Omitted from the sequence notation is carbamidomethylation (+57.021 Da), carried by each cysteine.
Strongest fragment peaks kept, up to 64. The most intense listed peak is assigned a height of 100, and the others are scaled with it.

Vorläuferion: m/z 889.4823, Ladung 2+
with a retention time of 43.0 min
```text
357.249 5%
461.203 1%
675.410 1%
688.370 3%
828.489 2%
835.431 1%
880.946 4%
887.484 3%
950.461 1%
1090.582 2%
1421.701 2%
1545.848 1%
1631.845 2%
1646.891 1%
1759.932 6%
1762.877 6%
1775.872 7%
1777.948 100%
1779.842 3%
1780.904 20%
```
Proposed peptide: MTLDKVFDKVEDPIK (99%)
Mods: none
Formula: C80H132N18O25S
Monoisotopic mass: 1776.9332 Da
Cleavages seen: 8 of 14
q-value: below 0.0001
Precursor neutral mass: 1776.950 Da
Peak identities: parent (1777.948); y3 (357.249); parent-NH3++ (880.946); b6 (688.370); b12 (1421.701); y7 (828.489); b14 (1631.845); y9 (1090.582); y13 (1545.848); y14 (1646.891); b8 (950.461); b4 (461.203); b7 (835.431)

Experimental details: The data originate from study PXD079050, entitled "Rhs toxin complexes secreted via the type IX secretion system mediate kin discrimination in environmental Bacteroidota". Sample organism: Chryseobacterium nematophagum. Sample conditions: material: culture supernatant (secreted proteins); time: overnight culture; extract: TCA precipitation. Digestion enzyme: trypsin. For these measurements the instrument was timsTOF HT.